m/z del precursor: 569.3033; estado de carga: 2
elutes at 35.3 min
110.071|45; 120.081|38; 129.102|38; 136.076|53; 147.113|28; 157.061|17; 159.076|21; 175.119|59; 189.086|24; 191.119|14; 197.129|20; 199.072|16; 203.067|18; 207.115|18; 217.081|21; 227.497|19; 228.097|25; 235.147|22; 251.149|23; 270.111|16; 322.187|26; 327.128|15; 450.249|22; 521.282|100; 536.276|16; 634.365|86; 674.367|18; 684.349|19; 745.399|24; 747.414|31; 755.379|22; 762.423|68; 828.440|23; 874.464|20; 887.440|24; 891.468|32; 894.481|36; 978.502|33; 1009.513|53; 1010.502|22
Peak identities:
175.12: y1
747.41: y6
894.48: y7
1009.51: y8
322.19: y5-NH3(2+)
120.08: immonium F
Call: KDFSQLFPR (99%)
Modified residues: none | Matched intensity: 20% | Bonds covered: 4 of 8 | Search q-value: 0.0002 | Organism: Bos taurus | Stretches of unproven order: S4-P8

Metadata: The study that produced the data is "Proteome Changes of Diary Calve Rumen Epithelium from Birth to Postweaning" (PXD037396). Species: Bos taurus. Sample conditions: strain: Holstein; material: rumen epithelium. Proteins were subjected to digestion with trypsin. MS instrument: Q Exactive HF | fragmentation: HCD.